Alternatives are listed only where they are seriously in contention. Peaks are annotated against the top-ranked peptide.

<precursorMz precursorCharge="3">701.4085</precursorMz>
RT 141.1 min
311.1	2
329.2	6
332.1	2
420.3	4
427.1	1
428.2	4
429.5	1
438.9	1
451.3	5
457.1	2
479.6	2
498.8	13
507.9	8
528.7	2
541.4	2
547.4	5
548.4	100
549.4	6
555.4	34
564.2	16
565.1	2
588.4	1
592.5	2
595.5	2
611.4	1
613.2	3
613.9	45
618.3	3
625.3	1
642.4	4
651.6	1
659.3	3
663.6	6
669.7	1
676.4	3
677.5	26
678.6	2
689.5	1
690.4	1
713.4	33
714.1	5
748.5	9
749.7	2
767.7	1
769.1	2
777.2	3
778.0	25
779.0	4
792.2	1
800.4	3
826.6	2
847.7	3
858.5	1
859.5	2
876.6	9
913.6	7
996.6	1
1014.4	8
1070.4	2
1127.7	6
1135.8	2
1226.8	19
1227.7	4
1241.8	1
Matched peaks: [(451.3, "y(1)+ +K(tmtpro)"), (548.4, "y(2)+ +P"), (677.5, "y(3)+ +E"), (748.5, "y(4)+ +A"), (876.6, "y(5)+ +Q"), (420.3, "b(1)+ +(tmtpro)-D"), (800.4, "b(4)+ +PPW"), (913.6, "b(5)+ +I"), (507.9, "b(6)++ +T"), (1127.7, "b(7)+ +L"), (564.2, "b(7)++"), (1226.8, "b(8)+ +V"), (613.9, "b(8)++"), (713.4, "b(10)++ +QA"), (778.0, "b(11)++ +E"), (498.8, "b(6)-H2O++"), (555.4, "b(7)-H2O++"), (769.1, "b(11)-H2O++"), (549.4, "y(2)+ 13C"), (678.6, "y(3)+ 13C"), (749.7, "y(4)+ 13C"), (1227.7, "b(8)+ 13C")]
Match: (tmtpro)-DPPWITLVQAEPK(tmtpro), secure, 99%
Mods: a TMTpro tag on the N-terminus and a TMTpro tag on K13
Formula: C86[13C]14H158N18[15N]4O26
Matched intensity: 79%
Backbone bonds with an ion: 10 of 12
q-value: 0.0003
Precursor neutral mass: 2101.204 Da

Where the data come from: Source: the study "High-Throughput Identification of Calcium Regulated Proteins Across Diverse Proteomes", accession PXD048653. The sample analysed here came from Homo sapiens. Conditions of this sample: strain: HEK293T; material: cell lysate, soluble fraction after heating; treatment: thermal gradient 42-62 °C (PISA); fraction: 2. Protease for the digest: trypsin. Fragmentation was carried out by CID, with Orbitrap Eclipse as the instrument. Expect fragment mass errors of up to 0.5 m/z.